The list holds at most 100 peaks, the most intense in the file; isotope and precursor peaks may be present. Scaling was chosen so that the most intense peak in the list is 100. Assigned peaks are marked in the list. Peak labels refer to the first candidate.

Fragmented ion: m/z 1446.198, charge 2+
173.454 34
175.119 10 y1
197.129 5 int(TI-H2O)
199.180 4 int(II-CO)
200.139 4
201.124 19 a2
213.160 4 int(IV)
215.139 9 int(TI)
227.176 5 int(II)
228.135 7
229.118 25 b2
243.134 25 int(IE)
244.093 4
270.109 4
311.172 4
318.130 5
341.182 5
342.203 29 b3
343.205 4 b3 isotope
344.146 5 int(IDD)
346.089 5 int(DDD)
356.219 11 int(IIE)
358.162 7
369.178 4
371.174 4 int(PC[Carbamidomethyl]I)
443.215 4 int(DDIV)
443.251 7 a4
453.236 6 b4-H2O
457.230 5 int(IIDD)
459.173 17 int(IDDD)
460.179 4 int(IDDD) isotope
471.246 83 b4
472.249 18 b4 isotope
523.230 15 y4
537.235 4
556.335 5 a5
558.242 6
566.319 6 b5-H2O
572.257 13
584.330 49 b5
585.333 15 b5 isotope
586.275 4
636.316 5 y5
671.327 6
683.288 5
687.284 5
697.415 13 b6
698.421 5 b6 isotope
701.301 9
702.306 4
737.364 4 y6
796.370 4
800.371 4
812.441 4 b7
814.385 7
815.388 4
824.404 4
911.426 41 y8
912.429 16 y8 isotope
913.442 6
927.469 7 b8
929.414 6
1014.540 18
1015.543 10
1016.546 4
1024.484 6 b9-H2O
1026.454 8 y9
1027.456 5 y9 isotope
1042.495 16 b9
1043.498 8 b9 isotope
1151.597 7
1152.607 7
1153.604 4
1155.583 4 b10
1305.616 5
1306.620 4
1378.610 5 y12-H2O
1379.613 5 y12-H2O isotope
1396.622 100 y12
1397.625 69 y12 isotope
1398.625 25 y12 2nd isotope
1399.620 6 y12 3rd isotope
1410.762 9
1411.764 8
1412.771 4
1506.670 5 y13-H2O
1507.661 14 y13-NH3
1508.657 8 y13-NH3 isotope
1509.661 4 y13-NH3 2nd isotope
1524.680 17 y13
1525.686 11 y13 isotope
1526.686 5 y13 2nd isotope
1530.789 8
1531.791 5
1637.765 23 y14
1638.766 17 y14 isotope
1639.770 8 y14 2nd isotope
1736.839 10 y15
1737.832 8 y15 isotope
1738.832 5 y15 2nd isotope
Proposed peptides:
* DIIEIIDDDIVLQPC[Carbamidomethyl]IDSSTIC[Carbamidomethyl]STR - 90%
Modified residues: carbamidomethylation on C15 and carbamidomethylation on C22; Formula: C121H203N31O46S2; Calculated mass: 2890.3940 Da; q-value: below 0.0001; Protein match: Transcriptional regulator, Rrf2 family (HMPREF0397_1568, D5RED3); Residues: 78-102

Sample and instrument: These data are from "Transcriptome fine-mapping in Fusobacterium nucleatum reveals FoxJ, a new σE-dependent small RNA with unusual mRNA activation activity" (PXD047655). This sample is of Fusobacterium nucleatum subsp. nucleatum ATCC 23726 origin. Sample conditions: strain: ATCC 23726; material: cells; genome: NZ_CP028109.1. The enzyme used for digestion was trypsin. Peptides were fragmented with HCD and the spectra were recorded on Orbitrap Fusion.